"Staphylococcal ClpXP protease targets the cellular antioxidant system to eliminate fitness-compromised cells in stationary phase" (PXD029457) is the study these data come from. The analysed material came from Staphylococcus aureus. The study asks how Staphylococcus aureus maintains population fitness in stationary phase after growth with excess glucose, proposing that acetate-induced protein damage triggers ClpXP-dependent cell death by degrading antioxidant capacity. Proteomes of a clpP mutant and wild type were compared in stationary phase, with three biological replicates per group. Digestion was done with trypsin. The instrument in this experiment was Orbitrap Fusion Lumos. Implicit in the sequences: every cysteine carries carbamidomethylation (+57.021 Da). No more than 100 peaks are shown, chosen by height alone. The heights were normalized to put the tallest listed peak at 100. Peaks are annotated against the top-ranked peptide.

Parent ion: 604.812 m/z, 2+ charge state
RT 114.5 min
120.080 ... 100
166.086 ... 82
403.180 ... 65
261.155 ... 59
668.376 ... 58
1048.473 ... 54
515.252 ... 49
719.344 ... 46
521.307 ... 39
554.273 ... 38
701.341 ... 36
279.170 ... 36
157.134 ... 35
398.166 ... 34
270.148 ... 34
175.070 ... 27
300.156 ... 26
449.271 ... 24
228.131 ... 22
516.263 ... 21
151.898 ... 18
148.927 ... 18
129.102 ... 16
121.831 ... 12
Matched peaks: y1+ = 166.086, y2+ = 279.170, b2+ = 175.070, b4+ = 403.180, b5+ = 516.263, Imm-F = 120.080
Call: SSIDITNAQLF
Confidence: 99%
Lower-ranked matches: none found
Mods: none
Elemental formula: C53H85N13O19
Calculated monoisotopic mass: 1207.6085 Da
Explained intensity: 35%
Bonds covered: 5 of 10
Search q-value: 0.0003
Source protein: Phosphoribosylformylglycinamidine synthase subunit PurL (purL, P65900)
Location: 653-663
Species: Staphylococcus aureus
Specificity: one end was not made by the enzyme
Stretches of unproven order: I3-D4, T6-Q9